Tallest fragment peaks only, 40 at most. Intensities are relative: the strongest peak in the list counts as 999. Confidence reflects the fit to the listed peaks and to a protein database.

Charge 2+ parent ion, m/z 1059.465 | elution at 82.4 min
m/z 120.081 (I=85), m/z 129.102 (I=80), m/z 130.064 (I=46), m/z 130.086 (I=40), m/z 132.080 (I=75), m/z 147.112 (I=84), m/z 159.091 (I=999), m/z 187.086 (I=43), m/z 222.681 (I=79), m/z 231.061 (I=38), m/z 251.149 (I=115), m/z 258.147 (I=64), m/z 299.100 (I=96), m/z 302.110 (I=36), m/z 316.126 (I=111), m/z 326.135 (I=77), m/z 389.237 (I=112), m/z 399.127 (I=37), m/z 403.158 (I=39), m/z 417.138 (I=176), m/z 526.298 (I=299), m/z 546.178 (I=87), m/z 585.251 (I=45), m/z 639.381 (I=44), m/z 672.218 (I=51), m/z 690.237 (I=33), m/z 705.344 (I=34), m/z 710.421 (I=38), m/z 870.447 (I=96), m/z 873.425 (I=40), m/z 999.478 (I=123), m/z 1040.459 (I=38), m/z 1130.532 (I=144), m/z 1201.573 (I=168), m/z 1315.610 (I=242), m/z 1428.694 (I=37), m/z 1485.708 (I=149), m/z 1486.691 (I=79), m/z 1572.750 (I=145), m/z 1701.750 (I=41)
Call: DDWESGLNAMEC[Carbamidomethyl]ALHLEK (very high)
Mods: carbamidomethylation on C12
Molecular formula: C89H136N24O32S2
Calculated monoisotopic mass: 2116.9194 Da
Intensity explained: 81%
Backbone bonds with an ion: 15 of 17
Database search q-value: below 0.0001
Protein match: Ferritin heavy chain (Fth1, P09528)
Taxon: Mus musculus
Peaks accounted for:
y1-H2O 129.102
y1-NH3 130.086
y1 147.112
imm W 159.091
b2 231.061
internal LH 251.149
y2-H2O 258.147
internal WE 316.126
y3 389.237
b3-H2O 399.127
internal WES 403.158
b3 417.138
y4 526.298
b4 546.178
y5 639.381
b6-H2O 672.218
b6 690.237
y6 710.421
y7 870.447
y8 999.478
y9 1130.532
y10 1201.573
y11 1315.610
y12 1428.694
y13 1485.708
y14 1572.750

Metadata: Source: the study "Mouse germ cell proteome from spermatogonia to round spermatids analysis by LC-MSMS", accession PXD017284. Species of origin: Mus musculus. Sample details: material: male germ cells; fraction: fraction 1. Digestion enzyme: trypsin. Spectra were acquired by HCD fragmentation; the instrument was Q Exactive HF.